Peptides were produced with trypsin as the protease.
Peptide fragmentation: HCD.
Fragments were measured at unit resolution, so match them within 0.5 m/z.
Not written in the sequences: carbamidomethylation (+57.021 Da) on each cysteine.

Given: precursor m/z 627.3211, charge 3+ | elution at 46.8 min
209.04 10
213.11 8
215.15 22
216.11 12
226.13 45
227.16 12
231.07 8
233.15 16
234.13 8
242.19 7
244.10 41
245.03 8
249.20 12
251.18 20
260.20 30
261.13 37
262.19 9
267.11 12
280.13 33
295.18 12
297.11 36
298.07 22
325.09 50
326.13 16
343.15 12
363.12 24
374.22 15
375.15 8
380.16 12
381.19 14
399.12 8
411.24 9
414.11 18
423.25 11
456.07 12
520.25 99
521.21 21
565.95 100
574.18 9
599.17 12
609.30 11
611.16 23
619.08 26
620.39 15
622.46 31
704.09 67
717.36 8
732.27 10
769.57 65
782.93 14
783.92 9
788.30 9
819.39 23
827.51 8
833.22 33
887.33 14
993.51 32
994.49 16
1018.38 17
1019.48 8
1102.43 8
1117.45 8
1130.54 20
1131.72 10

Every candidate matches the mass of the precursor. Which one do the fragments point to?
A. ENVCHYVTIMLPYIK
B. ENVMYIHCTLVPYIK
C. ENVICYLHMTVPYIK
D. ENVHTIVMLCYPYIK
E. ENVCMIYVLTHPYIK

It's B: ENVMYIHCTLVPYIK.

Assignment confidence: 0.99
Marked peaks:
mz,ion
565.95,y9^2
520.25,y4
704.09,y11^2
769.57,y12^2
325.09,b3-H2O
244.10,b2
833.22,y7
993.51,y8
622.46,y10^2
260.20,y2
619.08,y5 or b5-H2O
819.39,y13^2
521.21,y4 isotope
1130.54,y9
994.49,y8 isotope
887.33,b7
456.07,b4-H2O
343.15,b3
423.25,y3
732.27,y6 or b6-H2O
1131.72,y9 isotope
242.19,y2-H2O